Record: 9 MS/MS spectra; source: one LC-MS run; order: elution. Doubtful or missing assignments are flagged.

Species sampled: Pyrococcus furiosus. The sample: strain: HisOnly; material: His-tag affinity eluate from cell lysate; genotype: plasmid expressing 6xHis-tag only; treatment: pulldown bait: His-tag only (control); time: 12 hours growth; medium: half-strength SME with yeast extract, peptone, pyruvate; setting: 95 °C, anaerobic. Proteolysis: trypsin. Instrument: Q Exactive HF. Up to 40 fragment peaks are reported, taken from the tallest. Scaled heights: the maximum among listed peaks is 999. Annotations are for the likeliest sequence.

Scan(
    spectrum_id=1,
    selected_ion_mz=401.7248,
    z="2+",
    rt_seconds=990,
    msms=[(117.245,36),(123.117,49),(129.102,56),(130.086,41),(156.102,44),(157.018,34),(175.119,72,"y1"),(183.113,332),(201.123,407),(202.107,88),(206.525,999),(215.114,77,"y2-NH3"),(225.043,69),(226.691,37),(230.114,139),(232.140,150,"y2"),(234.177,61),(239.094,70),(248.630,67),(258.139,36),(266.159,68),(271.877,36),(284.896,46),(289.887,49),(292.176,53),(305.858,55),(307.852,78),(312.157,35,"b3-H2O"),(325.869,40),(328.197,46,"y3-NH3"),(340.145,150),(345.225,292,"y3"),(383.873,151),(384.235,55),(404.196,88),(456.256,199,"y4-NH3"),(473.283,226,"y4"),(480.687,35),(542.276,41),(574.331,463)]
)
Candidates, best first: {"TLDQLGR": 0.80}

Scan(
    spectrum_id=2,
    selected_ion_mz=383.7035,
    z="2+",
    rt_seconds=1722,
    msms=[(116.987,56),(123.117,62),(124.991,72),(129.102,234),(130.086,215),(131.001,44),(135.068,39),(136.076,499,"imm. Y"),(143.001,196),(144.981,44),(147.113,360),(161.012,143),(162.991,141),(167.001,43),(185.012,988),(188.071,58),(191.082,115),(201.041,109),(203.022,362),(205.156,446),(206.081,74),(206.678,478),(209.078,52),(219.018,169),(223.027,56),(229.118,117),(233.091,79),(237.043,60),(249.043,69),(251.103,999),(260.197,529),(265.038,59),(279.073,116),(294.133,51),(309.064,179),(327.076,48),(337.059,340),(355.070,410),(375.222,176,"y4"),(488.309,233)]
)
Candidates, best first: {"VYEVLSG": 0.40}

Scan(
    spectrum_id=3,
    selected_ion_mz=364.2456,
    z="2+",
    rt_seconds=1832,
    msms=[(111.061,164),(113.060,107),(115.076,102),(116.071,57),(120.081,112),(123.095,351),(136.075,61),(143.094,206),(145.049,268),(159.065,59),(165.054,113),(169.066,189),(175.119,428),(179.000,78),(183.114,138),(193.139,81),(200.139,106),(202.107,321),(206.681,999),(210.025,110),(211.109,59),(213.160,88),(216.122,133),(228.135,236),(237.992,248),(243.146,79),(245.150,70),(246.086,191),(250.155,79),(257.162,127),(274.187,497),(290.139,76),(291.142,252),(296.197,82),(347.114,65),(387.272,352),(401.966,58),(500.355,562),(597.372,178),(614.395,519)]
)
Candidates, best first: no reliable match

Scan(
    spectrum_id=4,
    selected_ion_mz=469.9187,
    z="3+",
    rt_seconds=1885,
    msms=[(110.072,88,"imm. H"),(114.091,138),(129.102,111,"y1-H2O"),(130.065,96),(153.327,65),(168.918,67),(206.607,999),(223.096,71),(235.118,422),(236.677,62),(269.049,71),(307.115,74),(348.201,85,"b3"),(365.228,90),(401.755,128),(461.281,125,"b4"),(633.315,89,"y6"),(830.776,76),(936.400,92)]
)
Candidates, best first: {"IPHLWQGDINSK": 0.80}

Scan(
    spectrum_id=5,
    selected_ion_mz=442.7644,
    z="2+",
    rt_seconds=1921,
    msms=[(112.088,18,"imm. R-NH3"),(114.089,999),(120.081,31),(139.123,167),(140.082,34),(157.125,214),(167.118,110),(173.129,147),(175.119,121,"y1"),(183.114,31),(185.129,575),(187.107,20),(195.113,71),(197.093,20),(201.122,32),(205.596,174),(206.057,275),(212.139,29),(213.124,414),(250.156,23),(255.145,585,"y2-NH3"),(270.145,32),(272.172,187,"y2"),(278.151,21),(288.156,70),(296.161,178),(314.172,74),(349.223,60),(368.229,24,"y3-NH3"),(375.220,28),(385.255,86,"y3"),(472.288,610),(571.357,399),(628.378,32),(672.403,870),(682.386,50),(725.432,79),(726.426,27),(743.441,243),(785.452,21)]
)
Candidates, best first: {"DGIITLPR": 0.30}

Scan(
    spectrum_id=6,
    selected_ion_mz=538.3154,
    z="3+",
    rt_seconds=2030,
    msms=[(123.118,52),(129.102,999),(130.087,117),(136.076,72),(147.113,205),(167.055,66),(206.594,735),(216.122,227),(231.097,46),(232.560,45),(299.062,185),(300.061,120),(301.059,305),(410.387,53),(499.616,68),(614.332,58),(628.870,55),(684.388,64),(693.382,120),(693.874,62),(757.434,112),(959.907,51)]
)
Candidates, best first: unidentified

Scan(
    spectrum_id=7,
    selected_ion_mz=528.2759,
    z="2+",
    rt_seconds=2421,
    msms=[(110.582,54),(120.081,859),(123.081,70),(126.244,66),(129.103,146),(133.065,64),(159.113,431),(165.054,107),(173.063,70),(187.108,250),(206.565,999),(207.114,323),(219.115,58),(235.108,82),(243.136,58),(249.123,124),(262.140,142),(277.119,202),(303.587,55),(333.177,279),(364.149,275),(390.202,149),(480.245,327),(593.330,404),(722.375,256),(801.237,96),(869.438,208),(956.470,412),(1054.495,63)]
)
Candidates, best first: unassigned

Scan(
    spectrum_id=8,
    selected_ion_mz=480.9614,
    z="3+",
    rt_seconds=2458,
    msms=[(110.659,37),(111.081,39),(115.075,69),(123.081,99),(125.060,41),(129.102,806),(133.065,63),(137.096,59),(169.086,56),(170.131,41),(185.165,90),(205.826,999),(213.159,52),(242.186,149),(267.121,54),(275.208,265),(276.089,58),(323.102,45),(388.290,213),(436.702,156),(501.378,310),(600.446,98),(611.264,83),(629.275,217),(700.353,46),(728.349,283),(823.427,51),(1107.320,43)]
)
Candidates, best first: none found

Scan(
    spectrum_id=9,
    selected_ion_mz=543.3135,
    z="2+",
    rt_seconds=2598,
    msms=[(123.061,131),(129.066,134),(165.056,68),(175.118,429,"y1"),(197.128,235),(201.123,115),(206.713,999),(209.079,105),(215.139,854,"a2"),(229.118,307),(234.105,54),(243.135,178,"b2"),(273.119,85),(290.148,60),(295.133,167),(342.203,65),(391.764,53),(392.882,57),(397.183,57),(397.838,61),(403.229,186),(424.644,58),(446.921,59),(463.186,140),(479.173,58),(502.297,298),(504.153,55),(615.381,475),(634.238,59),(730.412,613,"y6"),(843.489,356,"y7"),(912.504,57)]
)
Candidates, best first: {"EILLLEEAR": 0.30}